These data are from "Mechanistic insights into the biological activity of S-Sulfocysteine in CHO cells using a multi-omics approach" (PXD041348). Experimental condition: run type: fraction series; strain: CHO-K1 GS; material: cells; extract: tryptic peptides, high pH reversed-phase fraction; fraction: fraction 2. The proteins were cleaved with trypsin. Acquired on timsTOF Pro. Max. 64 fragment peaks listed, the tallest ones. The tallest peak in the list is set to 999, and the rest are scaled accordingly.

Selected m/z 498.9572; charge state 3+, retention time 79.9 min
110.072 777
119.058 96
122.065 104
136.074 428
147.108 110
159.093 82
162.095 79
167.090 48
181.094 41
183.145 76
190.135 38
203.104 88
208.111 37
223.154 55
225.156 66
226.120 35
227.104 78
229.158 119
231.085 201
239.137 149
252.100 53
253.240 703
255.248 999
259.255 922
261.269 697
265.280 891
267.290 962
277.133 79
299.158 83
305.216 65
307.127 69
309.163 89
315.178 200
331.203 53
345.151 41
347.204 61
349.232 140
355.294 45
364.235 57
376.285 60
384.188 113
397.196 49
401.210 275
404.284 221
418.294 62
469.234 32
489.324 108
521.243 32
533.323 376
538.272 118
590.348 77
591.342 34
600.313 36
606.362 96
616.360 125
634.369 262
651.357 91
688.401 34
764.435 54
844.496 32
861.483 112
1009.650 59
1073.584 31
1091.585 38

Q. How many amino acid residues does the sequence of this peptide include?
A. Residues: 10.

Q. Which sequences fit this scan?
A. [TMTpro]-VETPLLHPER (prob. 99%)

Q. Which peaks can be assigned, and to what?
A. 401.210 -> y(3), 538.272 -> y(4), 651.357 -> y(5), 764.435 -> y(6), 861.483 -> y(7), 1091.585 -> y(9), 404.284 -> b(1), 533.323 -> b(2), 634.369 -> b(3), 844.496 -> b(5), 384.188 -> y(3)-NH3, 521.243 -> y(4)-NH3, 1073.584 -> y(9)-H2O, 616.360 -> b(3)-H2O, 376.285 -> a(1), 364.235 -> int. LLH, 110.072 -> imm(H)

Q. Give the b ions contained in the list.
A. b1, b2, b3 and b5.

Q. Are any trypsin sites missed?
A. No missed cleavages.

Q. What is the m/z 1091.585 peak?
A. m/z 1091.585 is identified as y(9), representing the last 9 residues (ETPLLHPER), charge 1+.

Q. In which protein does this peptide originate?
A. 26S proteasome regulatory subunit 7 (Psmc2, A0A8C2MQN7), residues 191 to 200; number of other genes with the same peptide: 1.